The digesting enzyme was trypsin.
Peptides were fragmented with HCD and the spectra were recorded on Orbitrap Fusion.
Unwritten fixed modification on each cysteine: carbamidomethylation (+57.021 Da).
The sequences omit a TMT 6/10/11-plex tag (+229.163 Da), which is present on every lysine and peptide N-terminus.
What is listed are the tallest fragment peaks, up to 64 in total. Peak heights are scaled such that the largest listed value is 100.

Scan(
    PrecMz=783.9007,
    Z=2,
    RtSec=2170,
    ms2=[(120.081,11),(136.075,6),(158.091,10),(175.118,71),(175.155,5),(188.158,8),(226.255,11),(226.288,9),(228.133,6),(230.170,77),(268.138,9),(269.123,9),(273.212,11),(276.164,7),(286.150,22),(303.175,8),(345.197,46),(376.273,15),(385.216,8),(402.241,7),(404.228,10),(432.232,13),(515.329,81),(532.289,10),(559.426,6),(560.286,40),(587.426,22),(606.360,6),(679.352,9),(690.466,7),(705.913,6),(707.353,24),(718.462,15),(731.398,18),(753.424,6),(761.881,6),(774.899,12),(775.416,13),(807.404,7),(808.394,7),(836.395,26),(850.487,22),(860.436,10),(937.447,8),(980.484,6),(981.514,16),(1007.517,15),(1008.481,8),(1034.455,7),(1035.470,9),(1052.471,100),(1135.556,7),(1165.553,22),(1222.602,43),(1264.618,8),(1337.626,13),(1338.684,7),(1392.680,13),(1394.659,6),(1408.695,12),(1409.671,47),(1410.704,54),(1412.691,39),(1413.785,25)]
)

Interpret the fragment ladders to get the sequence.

The precursor sits at m/z 783.9007 with charge 2+, so the neutral mass is 1565.787 Da.

y ions, from the C-terminus, starting at water plus a proton (19.018):
y1 175.118: +156.100 = R
y2 303.175: +128.057 = Q
y3 402.241: +99.066 = V
y4 515.329: +113.088 = L/I
y6 731.398: +216.069 = a gap (could be D + T, or E + S, in either order)
y7 860.436: +129.038 = E
y8 1007.517: +147.081 = F
y9 1135.556: +128.039 = Q
y10 1222.602: +87.046 = S
The whole peptide (MH+) lies 344.19 above the last y ion, matching D with the terminal +229.16

b ladder, starting at 1.007 for a proton, read from the N-terminus:
b1 345.197: +344.190 = D with the terminal +229.16
b2 432.232: +87.035 = S
b3 560.286: +128.054 = Q
b4 707.353: +147.067 = F
b5 836.395: +129.042 = E
b6 937.447: +101.052 = T
b7 1052.471: +115.024 = D
b8 1165.553: +113.082 = L/I
b9 1264.618: +99.065 = V
b10 1392.680: +128.062 = Q
MH+ - H2O - last b ion: 156.10 = R

The peptide matched here is DSQFETDIVQR; its mass is calculated as 1565.789 Da. Caveat: nothing in these steps tells L from I.

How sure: very strong
Interpreted peaks: 120.08 is imm F; 158.09 is y1-17; 175.12 is y1; 228.13 is internal VQ; 230.17 is cleaved tag; 286.15 is y2-17; 303.18 is y2; 345.20 is b1; 385.22 is y3-17; 402.24 is y3; 404.23 is a2; 432.23 is b2; 515.33 is y4; 532.29 is a3; 560.29 is b3; 707.35 is b4; 731.40 is y6; 774.90 is precursor-18^2+; 836.40 is b5; 860.44 is y7; 937.45 is b6; 1007.52 is y8; 1034.46 is b7-18; 1052.47 is b7; 1135.56 is y9; 1165.55 is b8; 1222.60 is y10; 1264.62 is b9; 1392.68 is b10